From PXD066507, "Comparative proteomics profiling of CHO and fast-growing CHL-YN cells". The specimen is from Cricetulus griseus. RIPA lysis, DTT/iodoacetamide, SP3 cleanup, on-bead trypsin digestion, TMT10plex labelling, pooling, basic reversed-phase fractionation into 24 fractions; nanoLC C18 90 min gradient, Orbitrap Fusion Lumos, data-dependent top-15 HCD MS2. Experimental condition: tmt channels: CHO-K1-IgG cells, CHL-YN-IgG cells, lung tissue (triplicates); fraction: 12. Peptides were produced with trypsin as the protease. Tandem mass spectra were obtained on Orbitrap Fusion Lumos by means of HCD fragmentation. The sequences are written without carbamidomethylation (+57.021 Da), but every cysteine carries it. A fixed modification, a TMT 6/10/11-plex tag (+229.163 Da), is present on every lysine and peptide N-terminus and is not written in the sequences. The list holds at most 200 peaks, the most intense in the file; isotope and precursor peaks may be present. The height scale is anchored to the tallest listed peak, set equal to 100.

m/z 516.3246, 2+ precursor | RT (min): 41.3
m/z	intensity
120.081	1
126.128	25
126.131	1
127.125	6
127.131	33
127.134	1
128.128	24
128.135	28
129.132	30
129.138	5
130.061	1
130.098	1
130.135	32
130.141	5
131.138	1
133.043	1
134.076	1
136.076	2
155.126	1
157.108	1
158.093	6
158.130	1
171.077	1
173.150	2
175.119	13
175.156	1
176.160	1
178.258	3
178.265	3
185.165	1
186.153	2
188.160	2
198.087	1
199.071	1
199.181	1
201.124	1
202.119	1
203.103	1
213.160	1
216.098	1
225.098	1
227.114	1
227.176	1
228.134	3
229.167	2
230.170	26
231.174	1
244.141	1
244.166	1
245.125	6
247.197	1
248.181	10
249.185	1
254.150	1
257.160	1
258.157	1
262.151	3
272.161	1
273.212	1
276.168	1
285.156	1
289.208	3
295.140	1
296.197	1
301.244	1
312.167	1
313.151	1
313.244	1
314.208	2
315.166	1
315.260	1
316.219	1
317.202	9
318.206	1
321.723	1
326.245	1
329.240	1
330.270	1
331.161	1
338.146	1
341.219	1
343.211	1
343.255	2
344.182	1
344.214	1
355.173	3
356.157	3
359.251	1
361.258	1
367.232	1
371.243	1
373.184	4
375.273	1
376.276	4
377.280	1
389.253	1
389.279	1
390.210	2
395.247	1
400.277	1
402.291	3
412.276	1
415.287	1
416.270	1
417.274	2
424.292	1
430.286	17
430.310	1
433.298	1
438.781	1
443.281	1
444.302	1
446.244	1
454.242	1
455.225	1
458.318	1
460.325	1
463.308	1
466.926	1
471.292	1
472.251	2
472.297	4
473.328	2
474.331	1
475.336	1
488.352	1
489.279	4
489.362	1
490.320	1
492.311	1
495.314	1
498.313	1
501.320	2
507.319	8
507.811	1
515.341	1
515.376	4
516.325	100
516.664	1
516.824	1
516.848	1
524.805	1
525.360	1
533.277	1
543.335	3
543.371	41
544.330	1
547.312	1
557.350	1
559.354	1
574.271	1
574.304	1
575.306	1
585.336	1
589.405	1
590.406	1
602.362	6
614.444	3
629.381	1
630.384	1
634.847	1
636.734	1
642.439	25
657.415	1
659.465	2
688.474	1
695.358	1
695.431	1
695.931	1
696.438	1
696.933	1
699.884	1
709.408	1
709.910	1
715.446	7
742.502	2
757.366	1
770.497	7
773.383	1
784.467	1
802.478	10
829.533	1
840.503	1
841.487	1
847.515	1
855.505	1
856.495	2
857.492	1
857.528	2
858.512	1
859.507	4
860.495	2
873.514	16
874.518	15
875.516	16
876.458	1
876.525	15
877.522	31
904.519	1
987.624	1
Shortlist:
1. SLLVQSR - 99%
Calculated monoisotopic mass: 1030.6338 Da; Intensity explained: 68%; Bond coverage: 6 of 6; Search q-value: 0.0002; Neutral mass: 1030.635 Da
Peak assignments:
* 126.128 = reporter
* 126.131 = reporter
* 127.125 = reporter
* 127.131 = reporter
* 127.134 = reporter
* 128.128 = reporter
* 128.135 = reporter
* 129.132 = reporter
* 129.138 = reporter
* 130.135 = reporter
* 130.141 = reporter
* 131.138 = reporter
* 157.108 = y1-18
* 158.093 = y1-17
* 175.119 = y1
* 185.165 = LV-28 internal
* 198.087 = QS-18 internal
* 199.181 = LL-28 internal
* 213.160 = LV internal
* 216.098 = QS internal
* 227.176 = LL internal
* 228.134 = VQ internal
* 230.170 = intact tag
* 231.174 = intact tag isotope
* 244.141 = y2-18
* 245.125 = y2-17
* 262.151 = y2
* 289.208 = a1
* 315.166 = VQS internal
* 317.202 = b1
* 318.206 = b1 isotope
* 326.245 = LLV internal
* 341.219 = LVQ internal
* 373.184 = y3-17
* 390.210 = y3
* 402.291 = a2
* 412.276 = b2-18
* 430.286 = b2
* 472.251 = y4-17
* 489.279 = y4
* 507.319 = precursor-18^2+
* 507.811 = precursor-17^2+
* 516.325 = precursor^2+
* 516.824 = precursor^2+ isotope
* 525.360 = b3-18
* 543.371 = b3
* 585.336 = y5-17
* 602.362 = y5
* 614.444 = a4
* 642.439 = b4
* 715.446 = y6
* 742.502 = a5
* 770.497 = b5
* 829.533 = a6
* 840.503 = b6-17
* 857.528 = b6